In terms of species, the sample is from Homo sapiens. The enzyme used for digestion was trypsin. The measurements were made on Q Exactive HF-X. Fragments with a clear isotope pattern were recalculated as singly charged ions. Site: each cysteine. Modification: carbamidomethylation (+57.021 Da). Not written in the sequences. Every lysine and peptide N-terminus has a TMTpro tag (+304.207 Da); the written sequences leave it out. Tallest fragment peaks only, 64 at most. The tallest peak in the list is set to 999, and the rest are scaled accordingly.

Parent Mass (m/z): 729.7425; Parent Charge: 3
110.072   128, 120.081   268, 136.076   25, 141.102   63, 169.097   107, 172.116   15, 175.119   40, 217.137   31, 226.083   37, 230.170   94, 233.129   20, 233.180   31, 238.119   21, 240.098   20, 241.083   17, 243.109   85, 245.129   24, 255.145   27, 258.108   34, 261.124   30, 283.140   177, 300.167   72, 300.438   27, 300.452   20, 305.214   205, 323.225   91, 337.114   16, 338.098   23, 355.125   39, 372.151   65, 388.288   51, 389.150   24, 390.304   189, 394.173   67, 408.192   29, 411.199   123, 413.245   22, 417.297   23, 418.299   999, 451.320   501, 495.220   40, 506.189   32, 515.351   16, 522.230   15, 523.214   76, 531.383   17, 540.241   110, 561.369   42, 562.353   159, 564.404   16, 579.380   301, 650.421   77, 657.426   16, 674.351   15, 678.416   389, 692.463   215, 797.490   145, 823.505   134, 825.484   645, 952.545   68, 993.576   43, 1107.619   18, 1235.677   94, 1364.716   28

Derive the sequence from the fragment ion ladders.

The precursor has m/z 729.7425 and charge 3+, which gives a neutral mass of 2186.206 Da.

For the y series, read from the C-terminus and start from water plus a proton (19.018):
y1 451.320: +432.302 = K(+304.21)
y2 579.380: +128.060 = Q
y3 692.463: +113.083 = L/I
y4 823.505: +131.042 = M
y5 952.545: +129.040 = E
Final y -> MH+: 1234.67 = residues left unassigned

Start at 1.007 (a proton) and follow the b series from the N-terminus:
b1 418.299: +417.292 = L/I with the terminal +304.21
b2 515.351: +97.052 = P
b3 678.416: +163.065 = Y
b4 825.484: +147.068 = F
b6 993.576: +168.092 = a gap (could be A + P, in either order)
b7 1107.619: +114.043 = N
b8 1235.677: +128.058 = Q
b9 1364.716: +129.039 = E

Sequence with mass gaps: LPYF{168.092}NQEMLQK. Leu and Ile weigh the same, so both are written L.

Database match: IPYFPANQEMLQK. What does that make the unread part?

Gap 168.092 -> PA (168.090)
Peptide mass: 2186.205 Da (calculated).

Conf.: confident
Peak labels: 451.320: y1 | 579.380: y2 | 692.463: y3 | 823.505: y4 | 952.545: y5 | 418.299: b1 | 515.351: b2 | 678.416: b3 | 825.484: b4 | 993.576: b6 | 1107.619: b7 | 1235.677: b8 | 1364.716: b9 | 561.369: y2-H2O | 562.353: y2-NH3 | 390.304: a1 | 650.421: a3 | 797.490: a4 | 141.102: internal PA-CO | 169.097: internal PA | 233.129: internal PY-CO | 240.098: internal QE-H2O | 243.109: internal NQ | 245.129: internal FP | 258.108: internal QE | 261.124: internal PY | 283.140: internal PAN | 372.151: internal NQE | 389.150: internal QEM | 408.192: internal PYF | 411.199: internal PANQ | 540.241: internal PANQE | 120.081: immonium F | 136.076: immonium Y | 305.214: tag ion